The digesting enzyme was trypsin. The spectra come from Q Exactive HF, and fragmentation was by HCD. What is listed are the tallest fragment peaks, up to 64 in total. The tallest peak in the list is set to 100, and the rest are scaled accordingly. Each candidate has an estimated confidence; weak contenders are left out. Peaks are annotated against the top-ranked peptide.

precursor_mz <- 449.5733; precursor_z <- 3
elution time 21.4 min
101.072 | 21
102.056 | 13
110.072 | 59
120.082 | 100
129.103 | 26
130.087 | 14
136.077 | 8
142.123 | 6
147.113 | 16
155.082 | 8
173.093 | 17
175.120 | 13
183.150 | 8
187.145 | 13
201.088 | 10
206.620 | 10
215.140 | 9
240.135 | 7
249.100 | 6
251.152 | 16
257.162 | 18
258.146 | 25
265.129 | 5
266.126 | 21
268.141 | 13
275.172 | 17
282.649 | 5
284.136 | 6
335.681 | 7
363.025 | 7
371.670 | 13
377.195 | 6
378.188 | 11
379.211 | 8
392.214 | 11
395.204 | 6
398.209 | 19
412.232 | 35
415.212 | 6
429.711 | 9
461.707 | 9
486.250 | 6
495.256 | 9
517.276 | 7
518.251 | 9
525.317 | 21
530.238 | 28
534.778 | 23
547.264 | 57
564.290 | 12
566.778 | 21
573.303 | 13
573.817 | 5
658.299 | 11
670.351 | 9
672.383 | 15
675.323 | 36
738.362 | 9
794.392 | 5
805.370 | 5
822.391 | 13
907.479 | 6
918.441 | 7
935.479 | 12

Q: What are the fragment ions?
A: 147.113 = y1; 275.172 = y2; 412.232 = y3; 206.620 = y3^2; 525.317 = y4; 672.383 = y5; 547.264 = b4; 675.323 = b5; 822.391 = b6; 935.479 = b7; 129.103 = y1-H2O; 130.087 = y1-NH3; 257.162 = y2-H2O; 258.146 = y2-NH3; 395.204 = y3-NH3; 392.214 = y6-NH3^2; 268.141 = b2-NH3; 415.212 = b3-NH3; 530.238 = b4-NH3; 265.129 = b4-H2O^2; 658.299 = b5-NH3; 805.370 = b6-NH3; 918.441 = b7-NH3; 101.072 = a1; 794.392 = a6; 907.479 = a7; 251.152 = int. LH; 266.126 = int. HQ; 379.211 = int. LHQ; 110.072 = immonium H; 120.082 = immonium F

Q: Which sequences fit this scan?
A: QRFDQFLHQK - 99%